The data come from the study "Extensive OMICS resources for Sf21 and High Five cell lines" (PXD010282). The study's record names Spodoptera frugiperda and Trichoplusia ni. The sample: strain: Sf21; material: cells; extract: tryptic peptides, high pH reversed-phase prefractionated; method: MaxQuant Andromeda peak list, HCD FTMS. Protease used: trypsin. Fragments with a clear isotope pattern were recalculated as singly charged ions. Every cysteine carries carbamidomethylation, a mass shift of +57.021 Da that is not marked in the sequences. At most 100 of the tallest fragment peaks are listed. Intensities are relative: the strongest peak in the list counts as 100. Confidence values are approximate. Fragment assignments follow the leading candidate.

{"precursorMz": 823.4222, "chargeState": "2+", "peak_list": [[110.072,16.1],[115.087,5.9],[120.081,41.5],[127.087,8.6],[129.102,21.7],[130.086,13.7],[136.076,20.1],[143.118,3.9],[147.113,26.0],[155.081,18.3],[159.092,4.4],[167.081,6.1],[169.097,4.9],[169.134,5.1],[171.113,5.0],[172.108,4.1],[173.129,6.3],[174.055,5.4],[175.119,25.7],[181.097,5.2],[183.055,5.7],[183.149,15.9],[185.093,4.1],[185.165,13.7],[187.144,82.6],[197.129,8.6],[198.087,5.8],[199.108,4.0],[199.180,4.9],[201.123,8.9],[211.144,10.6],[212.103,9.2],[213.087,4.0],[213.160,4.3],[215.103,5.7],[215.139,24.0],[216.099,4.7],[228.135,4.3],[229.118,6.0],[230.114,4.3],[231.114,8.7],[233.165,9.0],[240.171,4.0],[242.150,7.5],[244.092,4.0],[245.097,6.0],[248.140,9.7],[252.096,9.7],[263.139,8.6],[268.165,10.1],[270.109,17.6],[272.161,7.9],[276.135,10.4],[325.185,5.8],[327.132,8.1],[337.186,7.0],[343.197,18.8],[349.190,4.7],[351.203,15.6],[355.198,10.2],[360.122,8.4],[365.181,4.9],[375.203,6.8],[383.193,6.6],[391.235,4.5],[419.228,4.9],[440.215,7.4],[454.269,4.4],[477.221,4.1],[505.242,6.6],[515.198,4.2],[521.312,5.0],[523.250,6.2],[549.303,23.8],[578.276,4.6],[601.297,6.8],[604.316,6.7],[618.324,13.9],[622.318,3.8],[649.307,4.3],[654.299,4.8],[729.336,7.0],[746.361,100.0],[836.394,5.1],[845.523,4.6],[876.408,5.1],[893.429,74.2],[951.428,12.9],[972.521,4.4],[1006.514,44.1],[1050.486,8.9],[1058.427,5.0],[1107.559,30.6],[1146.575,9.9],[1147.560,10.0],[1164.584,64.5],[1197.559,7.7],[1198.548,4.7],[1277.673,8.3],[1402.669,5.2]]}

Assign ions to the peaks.
175.119 [y1 +R]; 477.221 [y4 +CAA]; 578.276 [y5 +T]; 649.307 [y6 +A]; 746.361 [y7 +P]; 893.429 [y8 +F]; 1006.514 [y9 +L]; 1107.559 [y10 +T]; 1164.584 [y11 +G]; 1277.673 [y12 +L]; 215.103 [b2 +VD]; 729.336 [y7-NH3]; 876.408 [y8-NH3]; 1146.575 [y11-H2O]; 1147.560 [y11-NH3]; 622.318 [b7-H2O]; 268.165 [int GPL]; 270.109 [int DGP]; 272.161 [int LGT]; 325.185 [int GPLG]; 383.193 [int DGPL]; 419.228 [int GTLF]; 120.081 [imm(F)]

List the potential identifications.
VDGPLGTLFPATCAAR
Confidence in the match: firm

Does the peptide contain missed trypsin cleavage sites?
None.